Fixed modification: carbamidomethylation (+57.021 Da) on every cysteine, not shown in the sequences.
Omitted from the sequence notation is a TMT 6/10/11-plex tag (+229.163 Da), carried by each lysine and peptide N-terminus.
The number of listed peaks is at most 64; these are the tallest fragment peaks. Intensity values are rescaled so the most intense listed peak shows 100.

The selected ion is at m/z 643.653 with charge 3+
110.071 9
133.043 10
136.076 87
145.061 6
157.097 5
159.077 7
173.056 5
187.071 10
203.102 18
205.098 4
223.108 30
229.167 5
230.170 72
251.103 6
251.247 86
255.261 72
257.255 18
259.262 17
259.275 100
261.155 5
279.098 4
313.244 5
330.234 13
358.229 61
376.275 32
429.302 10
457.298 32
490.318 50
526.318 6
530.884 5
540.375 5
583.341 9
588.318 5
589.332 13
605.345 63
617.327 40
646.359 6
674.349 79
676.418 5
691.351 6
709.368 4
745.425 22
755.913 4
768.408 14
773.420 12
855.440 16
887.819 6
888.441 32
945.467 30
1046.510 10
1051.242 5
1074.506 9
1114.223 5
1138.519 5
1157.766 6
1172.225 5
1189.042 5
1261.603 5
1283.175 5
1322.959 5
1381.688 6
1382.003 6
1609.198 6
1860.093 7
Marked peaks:
- 376.28: y1
- 490.32: y2
- 605.35: y3
- 768.41: y4
- 855.44: y5
- 358.23: b1
- 457.30: b2
- 617.33: b3
- 674.35: b4
- 773.42: b5
- 888.44: b6
- 945.47: b7
- 1074.51: b8
- 588.32: y3-NH3
- 1138.52: y8-H2O
- 330.23: a1
- 429.30: a2
- 589.33: a3
- 745.43: a5
- 1046.51: a8
- 145.06: N(deam)G-CO internal
- 157.10: GV internal
- 159.08: GE-CO internal
- 173.06: N(deam)G internal
- 187.07: GE internal
- 223.11: SY-CO internal
- 251.10: SY internal
- 279.10: YD internal
- 133.04: imm. C(cam)
- 136.08: imm. Y
- 230.17: cleaved tag
Match: QVCGVN(deam)GESYDNK, 99%
PTMs: deamidation on N6; Calculated monoisotopic mass: 1927.9351 Da; Source protein: Agrin (MGAL_10B025405, A0A8B6BVN2); Position in protein: 784-796; Species: Mytilus galloprovincialis

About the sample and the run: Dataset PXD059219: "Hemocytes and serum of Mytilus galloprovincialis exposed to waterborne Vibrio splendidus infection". The material is from Mytilus galloprovincialis. Conditions of this sample: run type: fraction series; material: hemocytes; tmt mix: 5 control and 5 Vibrio splendidus infected pools; fraction: high pH fraction 3. Enzyme used for proteolysis: trypsin. Tandem mass spectra were obtained on LTQ Orbitrap Elite.